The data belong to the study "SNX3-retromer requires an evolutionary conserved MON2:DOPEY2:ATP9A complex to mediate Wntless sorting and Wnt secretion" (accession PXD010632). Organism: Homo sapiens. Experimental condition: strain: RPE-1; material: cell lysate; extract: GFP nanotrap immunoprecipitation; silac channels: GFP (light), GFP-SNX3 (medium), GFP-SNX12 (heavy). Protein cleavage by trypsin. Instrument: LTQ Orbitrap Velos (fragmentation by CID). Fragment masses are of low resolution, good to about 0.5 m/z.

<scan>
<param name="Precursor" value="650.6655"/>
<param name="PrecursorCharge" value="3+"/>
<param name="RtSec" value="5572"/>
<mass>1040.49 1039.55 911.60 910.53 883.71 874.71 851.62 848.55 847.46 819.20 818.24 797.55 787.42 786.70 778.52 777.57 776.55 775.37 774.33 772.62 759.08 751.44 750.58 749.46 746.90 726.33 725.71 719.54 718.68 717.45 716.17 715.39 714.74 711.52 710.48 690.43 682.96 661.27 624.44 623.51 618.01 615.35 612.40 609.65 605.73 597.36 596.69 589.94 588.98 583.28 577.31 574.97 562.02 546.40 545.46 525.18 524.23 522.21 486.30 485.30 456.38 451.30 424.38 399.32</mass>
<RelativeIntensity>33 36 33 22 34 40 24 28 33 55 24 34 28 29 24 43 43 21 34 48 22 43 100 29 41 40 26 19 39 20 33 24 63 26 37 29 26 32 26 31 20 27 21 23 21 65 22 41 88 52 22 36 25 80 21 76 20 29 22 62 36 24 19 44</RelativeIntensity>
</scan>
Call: ALEHAFQLEHIM(ox)DLTR(+10), secure, 99%
Modified residues: oxidation on M12 and a heavy SILAC label on R16 | Chemical formula: C79[13C]6H134N20[15N]4O26S | Calculated monoisotopic mass: 1948.9705 Da | Precursor error: +2.2 ppm | Intensity explained: 35% | Backbone bonds with an ion: 9 of 15 | Species: Homo sapiens | Precursor neutral mass: 1948.975 Da
Annotation:
399.32,y3
451.30,b4
522.21,b5
546.40,y13+++
577.31,y9++
588.98,b10++
661.27,y5
714.74,y11++
750.58,y12++
774.33,y6
775.37,y6 13C
776.55,b13++
797.55,b7
819.20,y13++
883.71,y14++ or b15++
910.53,b8
911.60,y7
1039.55,b9